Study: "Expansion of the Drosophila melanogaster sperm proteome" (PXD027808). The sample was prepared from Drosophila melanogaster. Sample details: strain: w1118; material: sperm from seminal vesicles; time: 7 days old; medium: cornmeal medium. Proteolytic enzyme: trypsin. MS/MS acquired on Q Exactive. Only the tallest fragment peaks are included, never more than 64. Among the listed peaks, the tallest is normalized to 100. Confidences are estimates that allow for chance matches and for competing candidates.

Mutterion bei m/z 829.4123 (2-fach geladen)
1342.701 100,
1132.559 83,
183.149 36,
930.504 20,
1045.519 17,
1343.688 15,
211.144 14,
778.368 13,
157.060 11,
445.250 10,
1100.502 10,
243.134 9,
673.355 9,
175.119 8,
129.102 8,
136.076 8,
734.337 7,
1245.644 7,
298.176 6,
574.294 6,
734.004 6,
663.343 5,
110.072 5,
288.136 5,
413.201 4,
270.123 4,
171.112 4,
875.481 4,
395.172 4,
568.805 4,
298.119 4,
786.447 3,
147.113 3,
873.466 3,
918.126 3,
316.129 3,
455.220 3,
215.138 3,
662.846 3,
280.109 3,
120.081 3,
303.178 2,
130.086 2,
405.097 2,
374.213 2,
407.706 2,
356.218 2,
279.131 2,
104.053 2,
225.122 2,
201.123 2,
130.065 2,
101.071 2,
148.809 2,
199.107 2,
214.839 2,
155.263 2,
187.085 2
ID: EWPISDGSLVEAAQR
ID confidence: confident, 99%
Elemental formula: C72H112N20O25; Share of listed intensity explained: 71%; Backbone bonds with an ion: 13 of 14; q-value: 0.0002; Precursor neutral mass: 1656.810 Da
Peaks accounted for:
imm(Q): 101.071
y1: 175.119
internal-PI-CO: 183.149
internal-IS: 201.123
internal-PI: 211.144
a2: 288.136
b2-H2O: 298.119
internal-PIS: 298.176
y2: 303.178
b2: 316.129
y3: 374.213
b3-H2O: 395.172
internal-PISD: 413.201
y4: 445.250
y5: 574.294
y13-H2O^2: 662.846
y13-NH3^2: 663.343
y6: 673.355
y7: 786.447
y8: 873.466
y9: 930.504
y10: 1045.519
y11: 1132.559
y12: 1245.644
y13: 1342.701